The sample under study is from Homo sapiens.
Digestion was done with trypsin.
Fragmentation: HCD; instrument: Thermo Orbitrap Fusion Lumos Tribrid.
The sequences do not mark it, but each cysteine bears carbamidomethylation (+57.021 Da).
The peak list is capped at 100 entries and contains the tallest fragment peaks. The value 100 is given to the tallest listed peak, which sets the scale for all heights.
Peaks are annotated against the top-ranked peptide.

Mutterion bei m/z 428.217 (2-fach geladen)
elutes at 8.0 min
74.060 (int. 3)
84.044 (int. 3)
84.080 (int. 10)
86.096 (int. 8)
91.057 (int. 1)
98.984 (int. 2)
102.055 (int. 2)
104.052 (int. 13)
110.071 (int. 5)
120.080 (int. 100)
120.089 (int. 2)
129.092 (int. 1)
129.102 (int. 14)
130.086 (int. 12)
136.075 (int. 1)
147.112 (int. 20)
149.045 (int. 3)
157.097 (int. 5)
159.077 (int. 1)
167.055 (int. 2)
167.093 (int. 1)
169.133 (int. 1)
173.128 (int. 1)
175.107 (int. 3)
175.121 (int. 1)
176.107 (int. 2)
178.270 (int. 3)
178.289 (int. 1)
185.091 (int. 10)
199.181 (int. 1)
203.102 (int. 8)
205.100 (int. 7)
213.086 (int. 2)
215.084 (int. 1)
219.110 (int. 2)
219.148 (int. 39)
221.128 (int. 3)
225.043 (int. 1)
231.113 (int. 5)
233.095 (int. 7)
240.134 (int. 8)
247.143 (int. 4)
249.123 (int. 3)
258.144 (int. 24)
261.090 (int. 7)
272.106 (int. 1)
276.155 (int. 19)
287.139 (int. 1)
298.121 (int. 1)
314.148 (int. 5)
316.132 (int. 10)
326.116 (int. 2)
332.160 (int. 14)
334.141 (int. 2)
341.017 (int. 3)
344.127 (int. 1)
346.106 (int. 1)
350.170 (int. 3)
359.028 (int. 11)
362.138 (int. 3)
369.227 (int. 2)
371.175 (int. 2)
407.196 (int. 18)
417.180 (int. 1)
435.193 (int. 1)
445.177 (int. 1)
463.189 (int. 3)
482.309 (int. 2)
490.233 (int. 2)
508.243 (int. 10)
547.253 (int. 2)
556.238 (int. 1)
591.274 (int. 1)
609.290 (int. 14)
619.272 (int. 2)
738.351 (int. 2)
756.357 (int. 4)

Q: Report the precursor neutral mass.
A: 854.419 Da, i.e. (m/z − 1.00728) × 2.

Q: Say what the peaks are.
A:
147.112: y1 +K
276.155: y2 +E
407.196: y3 +M
508.243: y4 +T
609.290: y5 +T
756.357: y6 +F
247.143: b2 +VF
129.102: y1-18
130.086: y1-17
258.144: y2-18
490.233: y4-18
591.274: y5-18
738.351: y6-18
219.148: a2
175.107: internal TT-28
185.091: internal TT-18
203.102: internal TT
205.100: internal TM-28
215.084: internal TM-18
221.128: internal FT-28
231.113: internal FT-18
233.095: internal TM
249.123: internal FT
261.090: internal ME
316.132: internal TTM-18
332.160: internal FTT-18
334.141: internal TTM
344.127: internal TME-18
350.170: internal FTT
362.138: internal TME
74.060: immonium T
84.044: immonium E-18
84.080: immonium K-17
102.055: immonium E
104.052: immonium M
120.080: immonium F

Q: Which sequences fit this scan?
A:
#1 VFTTMEK [confident, 99%]